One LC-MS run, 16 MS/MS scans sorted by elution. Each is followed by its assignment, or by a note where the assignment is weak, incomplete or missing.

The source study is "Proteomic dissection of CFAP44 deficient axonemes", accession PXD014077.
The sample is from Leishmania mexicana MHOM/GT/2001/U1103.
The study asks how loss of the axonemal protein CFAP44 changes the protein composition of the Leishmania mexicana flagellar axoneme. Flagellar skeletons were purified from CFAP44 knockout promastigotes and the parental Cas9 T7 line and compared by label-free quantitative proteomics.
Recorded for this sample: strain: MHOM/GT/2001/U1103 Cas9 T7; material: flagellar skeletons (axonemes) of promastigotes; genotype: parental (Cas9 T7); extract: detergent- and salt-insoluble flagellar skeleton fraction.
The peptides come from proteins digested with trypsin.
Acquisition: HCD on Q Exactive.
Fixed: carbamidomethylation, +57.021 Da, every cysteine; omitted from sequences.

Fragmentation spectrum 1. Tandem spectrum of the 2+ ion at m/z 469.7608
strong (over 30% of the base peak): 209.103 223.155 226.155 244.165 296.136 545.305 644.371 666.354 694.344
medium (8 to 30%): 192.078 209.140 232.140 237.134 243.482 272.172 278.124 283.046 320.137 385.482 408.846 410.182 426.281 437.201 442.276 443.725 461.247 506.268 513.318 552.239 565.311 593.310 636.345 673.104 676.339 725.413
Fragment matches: 226.155 y2-H2O, 244.165 y2, 437.201 int. SVYS, 506.268 b4, 565.311 a5, 593.310 b5, 666.354 a6, 676.339 b6-H2O, 694.344 b6
Ranked matches:
1. RSVYSTPK as its M+1 isotope	50%

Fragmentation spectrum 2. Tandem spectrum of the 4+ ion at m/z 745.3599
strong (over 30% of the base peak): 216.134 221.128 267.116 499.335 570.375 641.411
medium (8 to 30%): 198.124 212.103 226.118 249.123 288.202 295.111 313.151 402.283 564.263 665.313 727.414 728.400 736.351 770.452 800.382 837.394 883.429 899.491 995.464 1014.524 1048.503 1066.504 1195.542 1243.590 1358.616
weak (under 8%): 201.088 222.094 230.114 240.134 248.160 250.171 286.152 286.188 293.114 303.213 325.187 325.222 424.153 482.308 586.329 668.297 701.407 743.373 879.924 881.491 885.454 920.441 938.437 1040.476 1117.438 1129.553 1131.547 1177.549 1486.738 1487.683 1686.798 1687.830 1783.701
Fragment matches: 198.124 int. PQ-CO, 201.088 int. AE, 212.103 int. AGT-H2O, 216.134 int. SK, 221.128 a2, 226.118 int. PQ, 230.114 int. AGT, 240.134 int. AAP, 249.123 b2, 250.171 y4 2+, 286.188 y2-NH3, 303.213 y2, 313.151 int. PQS, 325.222 int. PVK, 402.283 y3, 482.308 y4-NH3, 499.335 y4, 570.375 y5, 641.411 y6, 770.452 y7, 881.491 y8-H2O, 899.491 y8, 920.441 b9, 1014.524 y9, 1048.503 b11, 1129.553 y10, 1131.547 b12-H2O, 1195.542 b24-H2O 2+, 1243.590 y11, 1358.616 y12, 1486.738 y13, 1686.798 y15
Ranked matches:
1. TFSKPQSSGAGTAAAEKDNDDEEAAPVKR as its M+1 isotope	99%
Protein match: Uncharacterized protein (LMXM_22_0210, E9AVK4); Position in protein: 220-248; Stretches of unproven order: T1-F2, S3-G9, A10-G11, T12-A14, A15-E16, K28-R29

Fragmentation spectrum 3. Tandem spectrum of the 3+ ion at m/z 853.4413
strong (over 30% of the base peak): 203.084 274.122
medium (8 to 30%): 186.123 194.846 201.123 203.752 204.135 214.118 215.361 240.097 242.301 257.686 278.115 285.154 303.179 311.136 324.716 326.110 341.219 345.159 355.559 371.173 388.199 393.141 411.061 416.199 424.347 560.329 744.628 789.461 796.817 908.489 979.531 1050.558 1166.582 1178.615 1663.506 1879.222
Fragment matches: 203.084 b2, 214.118 int. AAA, 274.122 b3, 285.154 int. AAAA, 345.159 b4, 388.199 a5, 416.199 b5, 560.329 y4, 979.531 y8-NH3, 1050.558 y9-NH3
Ranked matches:
1. AMAAAAQQPQSHAQVAPLPETQRR as its M+1 isotope	20%
2. AMAAAAQQPQSHAQ[Deamidated]VAPLPETQRR	20%
3. AMAAAAQQPQ[Deamidated]SHAQVAPLPETQRR	15%

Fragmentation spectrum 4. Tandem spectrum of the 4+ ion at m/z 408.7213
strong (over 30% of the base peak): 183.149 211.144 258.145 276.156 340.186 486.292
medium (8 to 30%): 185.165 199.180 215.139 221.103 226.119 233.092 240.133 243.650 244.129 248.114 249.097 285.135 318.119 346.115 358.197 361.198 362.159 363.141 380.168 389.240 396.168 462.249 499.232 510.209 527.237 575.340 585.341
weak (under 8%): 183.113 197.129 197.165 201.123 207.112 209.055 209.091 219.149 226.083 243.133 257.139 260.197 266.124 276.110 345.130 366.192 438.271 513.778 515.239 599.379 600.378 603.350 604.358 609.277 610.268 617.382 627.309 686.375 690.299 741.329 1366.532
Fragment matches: 243.650 y4 2+, 258.145 y2-H2O, 276.156 y2, 340.186 int. PLE, 380.168 int. NQH, 389.240 y3, 486.292 y4, 499.232 int. HFVD, 527.237 int. NQHF, 599.379 y5, 600.378 y5 M+1, 690.299 b5
Ranked matches:
1. YNQHFVDKLPLEK as its M+1 isotope	90%
Protein match: ATP-binding cassette protein (LMXM_32_0310, E9B3L1); Position in protein: 454-466; Stretches of unproven order: Y1-F5, V6-K8, E12-K13

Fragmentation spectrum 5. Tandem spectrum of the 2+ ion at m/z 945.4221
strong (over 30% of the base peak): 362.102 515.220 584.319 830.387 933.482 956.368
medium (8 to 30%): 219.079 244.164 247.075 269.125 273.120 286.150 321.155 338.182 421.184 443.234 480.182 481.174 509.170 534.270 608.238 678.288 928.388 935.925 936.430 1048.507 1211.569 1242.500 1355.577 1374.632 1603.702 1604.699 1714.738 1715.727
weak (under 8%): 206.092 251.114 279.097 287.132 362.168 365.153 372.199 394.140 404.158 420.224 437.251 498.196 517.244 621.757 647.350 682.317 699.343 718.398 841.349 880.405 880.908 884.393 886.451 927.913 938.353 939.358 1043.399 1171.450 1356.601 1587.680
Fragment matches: 219.079 int. MD-CO, 247.075 int. MD, 269.125 b2-NH3, 273.120 y2-NH3, 279.097 int. DY, 286.150 b2, 287.132 int. SQA, 372.199 a3, 404.158 y3-NH3, 421.184 y3, 498.196 b4-NH3, 515.220 b4, 517.244 y4-NH3, 534.270 y4, 621.757 b10 2+, 647.350 y5, 678.288 b5, 718.398 y6, 841.349 b6, 880.405 y14 2+, 880.908 y14 2+ M+1, 933.482 y8, 935.925 precursor-H2O 2+, 936.430 precursor-H2O 2+ M+1, 938.353 b7-H2O, 939.358 b7-NH3, 956.368 b7, 1043.399 b8, 1048.507 y9, 1171.450 b9, 1211.569 y10, 1242.500 b10, 1355.577 b11, 1374.632 y11, 1603.702 y13, 1604.699 y13 M+1, 1714.738 b14, 1715.727 b14 M+1
Ranked matches:
1. ERNDYYDSQALLMDR as its M+1 isotope	90%
Protein match: Flagellar protofilament ribbon protein-like protein (LMXM_10_1190, E9ANC9); Position in protein: 83-97; Stretches of unproven order: N3-D4, M13-D14

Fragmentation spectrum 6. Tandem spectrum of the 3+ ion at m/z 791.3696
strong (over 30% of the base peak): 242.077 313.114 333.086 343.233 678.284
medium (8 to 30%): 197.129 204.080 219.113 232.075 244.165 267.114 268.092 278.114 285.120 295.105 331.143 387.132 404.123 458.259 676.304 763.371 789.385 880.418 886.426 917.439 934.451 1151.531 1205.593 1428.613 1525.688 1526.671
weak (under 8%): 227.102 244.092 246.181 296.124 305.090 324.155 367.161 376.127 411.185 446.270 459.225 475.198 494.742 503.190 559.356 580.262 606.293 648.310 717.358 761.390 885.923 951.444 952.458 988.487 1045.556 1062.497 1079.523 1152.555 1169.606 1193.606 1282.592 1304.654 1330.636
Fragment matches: 246.181 y2, 305.090 a3, 324.155 int. PPE, 331.143 int. CAV, 333.086 b3, 343.233 y3, 376.127 a4, 404.123 b4, 411.185 int. PPES, 458.259 y4, 475.198 a5, 503.190 b5, 717.358 y6, 880.418 y7, 885.923 y16 2+, 886.426 y16 2+ M+1, 934.451 y17 2+, 1062.497 y9-NH3, 1079.523 y9
Ranked matches:
1. GDCAVPPESAGHLQAYMQDPVK as its M+2 isotope	99%
Protein match: DUF4139 domain-containing protein (LMXM_29_0930, E9B0M2); Position in protein: 134-155; Stretches of unproven order: G1-C3, P7-L13, Q14-A15, M17-Q18, V21-K22

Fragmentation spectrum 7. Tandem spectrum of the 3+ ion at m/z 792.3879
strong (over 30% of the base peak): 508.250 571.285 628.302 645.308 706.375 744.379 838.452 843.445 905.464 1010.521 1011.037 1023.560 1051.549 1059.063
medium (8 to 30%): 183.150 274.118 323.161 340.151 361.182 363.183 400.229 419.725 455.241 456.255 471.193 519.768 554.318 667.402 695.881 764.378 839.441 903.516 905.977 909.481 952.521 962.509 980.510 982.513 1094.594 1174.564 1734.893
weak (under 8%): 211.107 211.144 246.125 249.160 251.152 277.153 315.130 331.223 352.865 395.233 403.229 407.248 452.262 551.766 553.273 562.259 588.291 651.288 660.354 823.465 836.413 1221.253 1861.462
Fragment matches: 323.161 y5 2+, 361.182 y3, 407.248 b3, 508.250 y4, 554.318 b4, 645.308 y5, 667.402 b5, 744.379 y6, 823.465 b7-H2O, 843.445 y7
Ranked matches:
1. RLHFLSSTEEDSEVVHFADR as its M+1 isotope	90%
Protein match: Paraflagellar rod component (LMXM_09_1320, E9AMY4); Position in protein: 227-246; Stretches of unproven order: R1-H3, S6-E13, A18-R20

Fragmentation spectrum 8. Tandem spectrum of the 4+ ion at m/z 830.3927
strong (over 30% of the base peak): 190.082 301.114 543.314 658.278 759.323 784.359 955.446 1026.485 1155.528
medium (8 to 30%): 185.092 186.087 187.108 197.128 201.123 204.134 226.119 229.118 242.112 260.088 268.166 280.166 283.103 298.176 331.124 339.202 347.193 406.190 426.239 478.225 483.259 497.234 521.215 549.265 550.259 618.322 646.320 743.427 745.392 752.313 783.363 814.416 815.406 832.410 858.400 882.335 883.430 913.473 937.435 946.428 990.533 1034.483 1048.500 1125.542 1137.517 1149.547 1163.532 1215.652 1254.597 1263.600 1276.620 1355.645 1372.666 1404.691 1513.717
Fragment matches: 186.087 int. GQ, 187.108 y2-NH3, 197.128 int. PV, 201.123 int. VT, 204.134 y2, 226.119 int. QP, 229.118 int. DL, 260.088 int. SGD, 268.166 int. APV, 280.166 int. PVT-H2O, 283.103 b3-H2O, 298.176 int. PVT, 301.114 b3, 331.124 int. ASGD, 406.190 y4, 478.225 y9 2+, 483.259 int. PVTQG, 497.234 b5, 521.215 y5, 550.259 int. PVTHD, 646.320 int. PVTQGY, 658.278 y6, 759.323 y7, 783.363 b8, 858.400 y8, 937.435 y9-H2O, 946.428 b9, 955.446 y9, 1026.485 y10, 1034.483 y21-H2O 2+, 1137.517 y11-H2O, 1155.528 y11, 1254.597 y12, 1355.645 y13, 1513.717 y15
Ranked matches:
1. DGQPVTQGYVSVASGDLEGTTVEAPVTHDSDGK as its M+2 isotope	99%
Protein match: C2 domain-containing protein (LMXM_14_1440, E9APZ2); Position in protein: 424-456; Stretches of unproven order: D1-Q3, P4-V5, T6-G8, V10-E18, G19-T20, S30-D31, G32-K33

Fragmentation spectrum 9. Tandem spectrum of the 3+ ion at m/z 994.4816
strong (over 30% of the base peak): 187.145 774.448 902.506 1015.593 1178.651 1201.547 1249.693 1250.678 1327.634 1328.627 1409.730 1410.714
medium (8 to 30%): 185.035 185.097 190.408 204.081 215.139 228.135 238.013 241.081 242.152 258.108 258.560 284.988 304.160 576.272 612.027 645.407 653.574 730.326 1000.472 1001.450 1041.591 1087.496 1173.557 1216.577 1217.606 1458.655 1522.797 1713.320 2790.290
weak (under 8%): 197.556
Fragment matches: 187.145 a2, 215.139 b2, 242.152 int. IQ, 258.108 int. QE, 645.407 y5, 774.448 y6, 902.506 y7, 1000.472 b8, 1015.593 y8, 1087.496 b9, 1173.557 a10, 1178.651 y9, 1201.547 b10, 1249.693 y10, 1409.730 y11, 1458.655 b12, 1522.797 y12
Ranked matches:
1. TLEEDRQQSNQELCAYIQELQTKR as its M+1 isotope	80%
2. TLEEDRQQSNQ[Deamidated]ELCAYIQELQTKR	15%
Protein match: Uncharacterized protein (LMXM_32_2440, E9B483); Position in protein: 183-206

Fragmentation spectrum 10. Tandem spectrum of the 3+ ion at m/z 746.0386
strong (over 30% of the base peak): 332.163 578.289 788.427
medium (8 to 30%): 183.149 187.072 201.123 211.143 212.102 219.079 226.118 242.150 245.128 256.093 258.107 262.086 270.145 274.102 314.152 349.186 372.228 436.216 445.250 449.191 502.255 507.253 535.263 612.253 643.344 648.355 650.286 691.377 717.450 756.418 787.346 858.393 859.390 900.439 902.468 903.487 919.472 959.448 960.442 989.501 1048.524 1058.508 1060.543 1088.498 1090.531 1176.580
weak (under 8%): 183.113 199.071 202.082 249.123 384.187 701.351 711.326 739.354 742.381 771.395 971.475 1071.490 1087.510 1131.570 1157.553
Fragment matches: 183.113 b2-H2O, 183.149 int. PI-CO, 187.072 int. DA, 201.123 b2, 202.082 int. SN, 211.143 int. PI, 212.102 int. NP, 219.079 int. SM, 245.128 y2-NH3, 256.093 int. SDA-H2O, 258.107 int. GEA, 274.102 int. SDA, 314.152 b3-H2O, 332.163 b3, 349.186 y3, 436.216 y4, 445.250 b4, 507.253 y5, 578.289 y6, 691.377 y7, 742.381 b7-H2O, 771.395 y8-NH3, 787.346 y17-NH3 2+, 788.427 y8, 900.439 b9-H2O, 902.468 y9, 971.475 y10-H2O, 989.501 y10, 1060.543 y11, 1131.570 y12, 1157.553 b12-H2O
Ranked matches:
1. ISMLLSDASGEAASNPIAASSSR as its M+1 isotope	99%
Protein match: Chorein N-terminal domain-containing protein (LMXM_16_0780, E9AQN7); Position in protein: 1826-1848; Stretches of unproven order: I1-S2, L5-E11, S21-R23

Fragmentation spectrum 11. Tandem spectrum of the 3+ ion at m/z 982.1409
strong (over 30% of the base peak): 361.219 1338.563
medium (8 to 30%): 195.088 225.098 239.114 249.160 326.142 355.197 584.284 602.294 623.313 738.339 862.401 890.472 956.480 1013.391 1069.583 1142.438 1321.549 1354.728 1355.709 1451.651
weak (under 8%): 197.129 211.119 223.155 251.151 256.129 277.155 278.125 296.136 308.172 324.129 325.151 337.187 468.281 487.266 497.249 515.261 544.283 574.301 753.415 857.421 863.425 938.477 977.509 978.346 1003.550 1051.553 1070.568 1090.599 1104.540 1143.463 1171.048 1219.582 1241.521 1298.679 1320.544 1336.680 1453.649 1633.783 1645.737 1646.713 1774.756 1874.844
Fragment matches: 195.088 int. GH, 197.129 int. PV, 211.119 int. TH-CO, 223.155 int. HL-CO, 225.098 int. HS, 239.114 int. TH, 249.160 a2, 251.151 int. HL, 256.129 int. SPA, 277.155 b2, 308.172 int. GHL, 324.129 int. EGH, 355.197 int. PASV, 361.219 y3, 468.281 int. PASVL, 487.266 a4, 497.249 b4-H2O, 515.261 b4, 574.301 a5, 584.284 b5-H2O, 602.294 b5, 623.313 y5, 738.339 y6, 857.421 b8, 938.477 b9-H2O, 956.480 b9, 1013.391 y8, 1051.553 b10-H2O, 1069.583 b10, 1142.438 y9, 1171.048 y21 2+, 1241.521 y10, 1320.544 y11-H2O, 1321.549 y11-NH3, 1336.680 b13-H2O, 1338.563 y11, 1451.651 y12, 1645.737 y14, 1774.756 y15
Ranked matches:
1. LYTHSPASVLVEGHLPVECDDFDSVR as its M+2 isotope	99%
Protein match: Short-chain dehydrogenase (LMXM_34_2150, E9B694); Position in protein: 138-163; Stretches of unproven order: L1-Y2, T3-H4, P6-S8, G13-H14, C19-D20, F22-D23, S24-R26

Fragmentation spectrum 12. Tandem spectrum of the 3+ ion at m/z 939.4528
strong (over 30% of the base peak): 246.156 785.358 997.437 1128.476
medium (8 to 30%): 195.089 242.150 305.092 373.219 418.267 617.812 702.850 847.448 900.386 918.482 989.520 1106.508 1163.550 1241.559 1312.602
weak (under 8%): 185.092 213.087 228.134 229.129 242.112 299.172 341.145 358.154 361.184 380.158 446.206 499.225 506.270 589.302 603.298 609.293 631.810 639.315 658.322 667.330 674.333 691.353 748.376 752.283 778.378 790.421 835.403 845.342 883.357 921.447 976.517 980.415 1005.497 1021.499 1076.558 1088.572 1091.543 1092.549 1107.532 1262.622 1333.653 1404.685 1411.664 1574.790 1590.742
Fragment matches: 185.092 int. PS, 213.087 int. PD, 228.134 int. GVA, 229.129 y2-NH3, 242.112 b3, 242.150 int. VAA, 246.156 y2, 299.172 int. GVAA, 361.184 y3, 499.225 y9 2+, 506.270 int. PLSHA, 631.810 b14 2+, 658.322 b15-H2O 2+, 667.330 b15 2+, 702.850 b16 2+, 785.358 y7, 883.357 y8-NH3, 900.386 y8, 921.447 b10, 980.415 y9-NH3, 997.437 y9, 1106.508 b12, 1128.476 y10, 1163.550 b13, 1241.559 y11, 1262.622 b14, 1312.602 y12, 1333.653 b15, 1404.685 b16, 1411.664 y13, 1574.790 b18
Ranked matches:
1. GPSSSPLSHAGQGVAAVAIMPDGGFYDAR as its M+1 isotope	99%
Protein match: PDZ domain-containing protein (LMXM_04_0710, E9AK54); Position in protein: 428-456; Stretches of unproven order: G1-S3, S4-A10, G11-Q12, G23-Y26, A28-R29

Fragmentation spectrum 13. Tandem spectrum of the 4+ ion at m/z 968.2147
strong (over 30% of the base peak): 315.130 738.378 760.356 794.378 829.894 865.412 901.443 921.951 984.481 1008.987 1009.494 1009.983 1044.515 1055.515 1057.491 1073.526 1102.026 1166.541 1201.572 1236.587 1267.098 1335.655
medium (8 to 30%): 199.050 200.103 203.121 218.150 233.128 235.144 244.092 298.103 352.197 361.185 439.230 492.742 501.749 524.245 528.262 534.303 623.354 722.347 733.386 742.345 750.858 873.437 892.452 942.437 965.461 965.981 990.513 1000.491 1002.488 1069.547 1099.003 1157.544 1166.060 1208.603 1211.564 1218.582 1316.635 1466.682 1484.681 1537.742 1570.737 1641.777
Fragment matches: 200.103 int. AQ, 244.092 int. QD, 315.130 int. AQD, 352.197 b3, 361.185 y3, 439.230 b4, 492.742 b9-H2O 2+, 501.749 b9 2+, 528.262 b10-H2O 2+, 534.303 b5-H2O, 623.354 b6, 722.347 y14 2+, 738.378 b7, 742.345 y7-H2O, 750.858 y15 2+, 760.356 y7, 794.378 y16 2+, 829.894 y17 2+, 865.412 y18 2+, 873.437 y8, 901.443 b8, 921.951 y19 2+, 965.461 y20 2+, 984.481 b9-H2O, 1000.491 y21-NH3 2+, 1002.488 b9, 1008.987 y21 2+, 1009.494 y21 2+ M+1, 1044.515 y22 2+, 1055.515 b10-H2O, 1069.547 y10-NH3, 1073.526 b10, 1102.026 y23 2+, 1157.544 y24-NH3 2+, 1166.060 y24 2+, 1201.572 y25 2+, 1218.582 y36 3+, 1236.587 b11, 1267.098 y26 2+, 1316.635 y27 2+, 1335.655 b12, 1466.682 b13, 1537.742 b14, 1570.737 y16-NH3, 1641.777 y17-NH3
Ranked matches:
1. LTHSLADYTAYVMAQDASSLAASGGGNEGRLPNSTADR as its M+2 isotope	99%
Protein match: Uncharacterized protein (LMXM_03_0880, E9AJX2); Position in protein: 1648-1685; Stretches of unproven order: L1-T2, L5-A6, G25-R30, P32-T35, A36-R38

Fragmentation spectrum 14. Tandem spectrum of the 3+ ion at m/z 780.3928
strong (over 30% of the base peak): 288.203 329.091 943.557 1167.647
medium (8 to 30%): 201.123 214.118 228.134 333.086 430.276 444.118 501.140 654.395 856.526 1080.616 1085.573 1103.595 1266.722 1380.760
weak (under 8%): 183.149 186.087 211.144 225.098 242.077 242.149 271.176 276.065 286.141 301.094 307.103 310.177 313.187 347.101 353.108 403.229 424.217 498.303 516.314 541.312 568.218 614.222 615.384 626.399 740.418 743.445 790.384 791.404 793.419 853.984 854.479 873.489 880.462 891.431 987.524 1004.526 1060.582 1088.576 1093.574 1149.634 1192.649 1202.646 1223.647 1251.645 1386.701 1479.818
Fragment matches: 201.123 int. SL, 214.118 int. VN, 225.098 int. SH, 228.134 int. QV, 242.149 int. LQ, 271.176 y2-NH3, 276.065 int. CD, 286.141 int. DGL, 288.203 y2, 313.187 int. VVN, 329.091 b3-H2O, 333.086 int. GCD, 347.101 b3, 403.229 y3, 444.118 b4-H2O, 498.303 y4-H2O, 501.140 b5-H2O, 516.314 y4, 614.222 b6-H2O, 615.384 y5, 740.418 y13 2+, 743.445 y6, 853.984 y16 2+, 854.479 y16 2+ M+1, 856.526 y7, 943.557 y8, 1080.616 y9, 1149.634 y10-H2O, 1167.647 y10, 1266.722 y11, 1380.760 y12, 1479.818 y13
Ranked matches:
1. EGCDGLAGVVNVSHSLQVLDIR as its M+1 isotope	90%
Protein match: Uncharacterized protein (LMXM_26_0500, E9AY32); Position in protein: 118-139; Stretches of unproven order: E1-C3, D4-L6, A7-V9, I21-R22

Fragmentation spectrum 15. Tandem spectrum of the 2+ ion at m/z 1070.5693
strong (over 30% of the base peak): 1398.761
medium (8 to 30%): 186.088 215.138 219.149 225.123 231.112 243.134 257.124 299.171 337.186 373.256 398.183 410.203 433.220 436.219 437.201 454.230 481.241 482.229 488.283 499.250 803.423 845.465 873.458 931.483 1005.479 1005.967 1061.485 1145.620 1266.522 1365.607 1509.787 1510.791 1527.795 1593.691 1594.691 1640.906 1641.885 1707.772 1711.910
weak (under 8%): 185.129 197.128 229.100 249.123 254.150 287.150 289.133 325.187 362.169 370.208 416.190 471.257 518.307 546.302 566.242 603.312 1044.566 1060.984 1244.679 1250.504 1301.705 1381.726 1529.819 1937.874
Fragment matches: 185.129 int. AI, 186.088 int. GQ, 215.138 a2, 225.123 b2-H2O, 243.134 b2, 254.150 int. PGV, 257.124 int. GQA, 299.171 int. LGQ, 370.208 int. LGQA, 373.256 y3, 410.203 b4-H2O, 471.257 y4-NH3, 481.241 b5-H2O, 482.229 b5-NH3, 488.283 y4, 499.250 b5, 603.312 y5, 803.423 y7, 931.483 y8, 1044.566 y9, 1145.620 y10, 1244.679 y11, 1301.705 y12, 1381.726 y13-NH3, 1398.761 y13, 1509.787 y14-H2O, 1510.791 y14-NH3, 1527.795 y14, 1640.906 y15, 1711.910 y16
Ranked matches:
1. ELGQAIEPGVTLQSLDDVVR as its M+1 isotope	99%
Protein match: Dynein heavy chain (LMXM_36_0950, E9ASL5); Position in protein: 1043-1062; Stretches of unproven order: E1-L2, G3-Q4, S14-L15, V18-R20

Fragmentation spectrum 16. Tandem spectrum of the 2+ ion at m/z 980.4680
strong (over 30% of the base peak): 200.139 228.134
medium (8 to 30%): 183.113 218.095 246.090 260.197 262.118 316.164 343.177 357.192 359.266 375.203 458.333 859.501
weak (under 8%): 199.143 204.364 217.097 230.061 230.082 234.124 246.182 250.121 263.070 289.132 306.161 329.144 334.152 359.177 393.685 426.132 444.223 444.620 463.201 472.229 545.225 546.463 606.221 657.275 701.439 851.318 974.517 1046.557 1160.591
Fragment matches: 199.143 int. VV, 200.139 a2, 228.134 b2, 234.124 int. FN-CO, 260.197 y2, 262.118 int. FN, 263.070 int. M[Oxidation]D, 343.177 int. GWV, 357.192 b3-H2O, 359.266 y3, 375.203 b3, 426.132 int. YM[Oxidation]D, 444.223 int. TGWV, 458.333 y4, 701.439 y6, 859.501 y8, 974.517 y9, 1160.591 y11
Ranked matches:
1. NLFNYM[Oxidation]DADGTGWVVLK as its M+1 isotope	80%
2. NLFN[Deamidated]YM[Oxidation]DADGTGWVVLK	15%
Protein match: EF-hand domain-containing protein (LMXM_24_1560, E9AX01); Position in protein: 179-195